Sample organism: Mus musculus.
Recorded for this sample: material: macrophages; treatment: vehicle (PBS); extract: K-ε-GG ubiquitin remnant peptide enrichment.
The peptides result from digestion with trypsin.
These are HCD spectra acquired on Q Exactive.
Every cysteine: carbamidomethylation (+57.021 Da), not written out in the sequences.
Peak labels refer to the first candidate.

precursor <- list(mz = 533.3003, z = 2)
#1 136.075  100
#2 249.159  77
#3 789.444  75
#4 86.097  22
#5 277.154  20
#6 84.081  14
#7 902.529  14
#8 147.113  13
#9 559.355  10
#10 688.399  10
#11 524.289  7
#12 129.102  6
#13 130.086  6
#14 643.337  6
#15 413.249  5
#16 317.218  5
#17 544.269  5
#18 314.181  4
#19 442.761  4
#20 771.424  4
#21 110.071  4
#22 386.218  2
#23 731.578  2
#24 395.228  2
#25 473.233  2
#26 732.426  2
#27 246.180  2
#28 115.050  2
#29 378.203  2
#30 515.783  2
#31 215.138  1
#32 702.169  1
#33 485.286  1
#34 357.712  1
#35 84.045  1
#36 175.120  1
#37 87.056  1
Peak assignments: 147.113 = y1; 246.180 = y2; 317.218 = y3; 559.355 = y4; 688.399 = y5; 789.444 = y6; 395.228 = y6²⁺; 902.529 = y7; 277.154 = b2; 378.203 = b3; 129.102 = y1-H2O; 130.086 = y1-NH3; 386.218 = y6-H2O²⁺; 442.761 = y7-H2O²⁺; 249.159 = a2; 524.289 = parent-H2O²⁺; 215.138 = int. LT; 314.181 = int. K(gg)A; 413.249 = int. K(gg)AV; 473.233 = int. TEK(gg); 544.269 = int. TEK(gg)A; 84.045 = Imm-E-H2O; 84.081 = Imm-K-NH3; 86.097 = Imm-L/I; 136.075 = Imm-Y
First choice: YLTEK(gg)AVK - 0.99
Formula: C48H80N12O15; Theoretical neutral mass: 1064.5866 Da; Explained intensity: 94%; Observed mass: 1064.586 Da